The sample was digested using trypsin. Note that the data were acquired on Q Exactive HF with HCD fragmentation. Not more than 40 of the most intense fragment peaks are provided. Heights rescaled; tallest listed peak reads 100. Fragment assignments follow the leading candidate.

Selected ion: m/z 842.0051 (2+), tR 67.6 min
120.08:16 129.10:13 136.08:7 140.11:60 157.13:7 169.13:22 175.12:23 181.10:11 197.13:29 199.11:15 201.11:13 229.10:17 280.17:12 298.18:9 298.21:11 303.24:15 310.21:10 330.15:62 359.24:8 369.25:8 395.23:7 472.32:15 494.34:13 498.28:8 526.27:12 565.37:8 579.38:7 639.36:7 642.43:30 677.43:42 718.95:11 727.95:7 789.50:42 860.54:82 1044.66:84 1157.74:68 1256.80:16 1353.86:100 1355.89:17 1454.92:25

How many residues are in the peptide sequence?
The peptide is 14 residues long.

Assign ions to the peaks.
y1 (175.12) | y2 (359.24) | y3 (472.32) | y5 (642.43) | y6 (789.50) | y7 (860.54) | y8 (1044.66) | y9 (1157.74) | y9(2+) (579.38) | y10 (1256.80) | y11 (1353.86) | y11(2+) (677.43) | y12 (1454.92) | y12(2+) (727.95) | b2 (229.10) | b3 (330.15) | b5 (526.27) | b6 (639.36) | y12-18(2+) (718.95) | a2 (201.11) | a5 (498.28) | int. PV-28 (169.13) | int. PT-18 (181.10) | int. PV (197.13) | int. PT (199.11) | int. TPV-18 (280.17) | int. TPV (298.18) | int. IK[+56.0262] (298.21) | int. PVI (310.21) | int. IK[+56.0262]A (369.25) | int. PTPV (395.23) | int. PVIK[+56.0262] (494.34) | int. PVIK[+56.0262]A (565.37) | F immonium (120.08)

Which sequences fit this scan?
MPTPVIK[+56.0262]AFGILK[+56.0262]R 90%

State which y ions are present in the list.
y1, y2, y3, y5, y6, y7, y8, y9, y10, y11 and y12.

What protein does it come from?
Fumarate hydratase, mitochondrial (FH, P07954), residues 88 to 101.

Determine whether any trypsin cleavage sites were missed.
There are none.